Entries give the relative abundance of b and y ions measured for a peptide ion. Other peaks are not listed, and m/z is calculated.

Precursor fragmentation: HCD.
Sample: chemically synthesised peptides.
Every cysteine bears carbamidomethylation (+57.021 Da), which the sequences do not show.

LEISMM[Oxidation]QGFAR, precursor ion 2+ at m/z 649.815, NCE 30
    175.119,8 = y1
    243.134,100 = b2
    246.156,7 = y2
    356.218,7 = b3
    363.174,2 = y6²⁺
    393.224,4 = y3
    428.694,9 = y7²⁺
    443.250,4 = b4
    450.246,17 = y4
    472.210,7 = y8²⁺
    528.752,19 = y9²⁺
    578.305,20 = y5
    725.340,27 = y6
    856.380,26 = y7
    943.412,87 = y8
    1056.496,60 = y9
    1185.539,5 = y10

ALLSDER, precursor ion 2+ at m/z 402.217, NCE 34
    175.119,22 = y1
    185.128,25 = b2
    298.213,1 = b3
    304.162,100 = y2
    310.156,1 = y5²⁺
    419.188,6 = y3
    506.221,41 = y4
    619.305,69 = y5
    732.389,3 = y6

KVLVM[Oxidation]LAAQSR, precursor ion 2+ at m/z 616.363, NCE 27
    175.119,8 = y1
    228.171,21 = b2
    262.151,8 = y2
    341.255,26 = b3
    390.210,9 = y3
    396.705,4 = y7²⁺
    440.323,22 = b4
    446.239,3 = y8²⁺
    461.247,26 = y4
    502.781,12 = y9²⁺
    532.284,40 = y5
    552.316,11 = y10²⁺
    587.359,4 = b5
    645.368,41 = y6
    700.443,10 = b6
    771.480,12 = b7
    792.403,68 = y7
    842.517,2 = b8
    891.472,69 = y8
    1004.556,100 = y9
    1103.624,46 = y10

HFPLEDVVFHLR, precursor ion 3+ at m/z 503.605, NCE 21
    175.119,3 = y1
    213.135,2 = y3²⁺
    285.135,44 = b2
    286.669,12 = y4²⁺
    288.203,6 = y2
    312.661,1 = b5²⁺
    336.203,16 = y5²⁺
    370.174,5 = b6²⁺
    385.737,19 = y6²⁺
    419.708,11 = b7²⁺
    425.262,18 = y3
    443.251,6 = y7²⁺
    469.243,6 = b8²⁺
    495.271,6 = b4
    507.772,3 = y8²⁺
    564.314,1 = y9²⁺
    572.330,52 = y4
    611.306,5 = b10²⁺
    612.840,100 = y10²⁺
    624.314,7 = b5
    667.848,1 = b11²⁺
    671.399,28 = y5
    686.375,22 = y11²⁺
    739.341,36 = b6
    770.467,3 = y6
    838.409,31 = b7
    885.494,4 = y7
    937.478,10 = b8
    1014.537,3 = y8
    1084.546,1 = b9